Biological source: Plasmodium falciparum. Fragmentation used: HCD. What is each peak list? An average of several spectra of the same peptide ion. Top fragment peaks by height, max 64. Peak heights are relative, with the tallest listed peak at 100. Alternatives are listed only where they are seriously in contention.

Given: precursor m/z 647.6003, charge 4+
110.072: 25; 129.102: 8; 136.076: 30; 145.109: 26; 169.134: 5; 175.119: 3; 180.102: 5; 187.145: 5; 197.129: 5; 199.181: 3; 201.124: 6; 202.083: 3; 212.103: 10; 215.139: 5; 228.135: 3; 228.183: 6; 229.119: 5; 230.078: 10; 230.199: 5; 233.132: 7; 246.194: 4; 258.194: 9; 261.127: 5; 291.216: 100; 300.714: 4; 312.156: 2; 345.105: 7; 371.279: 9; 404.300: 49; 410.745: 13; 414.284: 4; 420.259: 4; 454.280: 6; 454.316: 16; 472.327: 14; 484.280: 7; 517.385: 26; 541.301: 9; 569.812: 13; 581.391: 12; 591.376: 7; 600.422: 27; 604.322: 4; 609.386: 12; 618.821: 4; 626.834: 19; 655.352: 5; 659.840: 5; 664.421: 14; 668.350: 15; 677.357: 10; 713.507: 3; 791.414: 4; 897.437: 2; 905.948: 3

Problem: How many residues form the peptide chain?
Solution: Number of residues: 20.

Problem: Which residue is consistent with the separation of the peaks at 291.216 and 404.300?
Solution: gap=113.084; residue=leucine or isoleucine (L/I); residue mass=113.084

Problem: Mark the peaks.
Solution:
Imm-H	110.072
intact tag	145.109
int. IT-CO	187.145
int. IT-H2O	197.129
int. LD-CO	201.124
int. DN-CO	202.083
int. PN	212.103
int. IT	215.139
int. LD	229.119
int. DN	230.078
a1	230.199
int. IM(ox)-CO	233.132
b1	258.194
int. IM(ox)	261.127
y1	291.216
int. DND	345.105
b2	371.279
y2	404.300
b6²⁺	410.745
b3-H2O	454.316
b3	472.327
b7²⁺	484.280
y3	517.385
b8²⁺	541.301
b9²⁺	569.812
a4	581.391
b4-H2O	591.376
y4-CH4SO	600.422
b4	609.386
b10²⁺	626.834
y4	664.421
b11²⁺	677.357
y5-CH4SO	713.507
b13²⁺	791.414
b15-NH3²⁺	897.437
b15²⁺	905.948

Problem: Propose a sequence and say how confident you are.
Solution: (itraq4)-IITHPNFNGNTLDNDIM(ox)LIK(itraq4) - secure, 99%

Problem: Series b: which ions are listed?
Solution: b1, b2, b3, b4, b6, b7, b8, b9, b10, b11, b13 and b15.

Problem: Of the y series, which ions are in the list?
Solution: y1, y2, y3 and y4.

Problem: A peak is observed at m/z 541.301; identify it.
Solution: m/z 541.301: b8²⁺, the first 8 residues (IITHPNFN), charge 2+.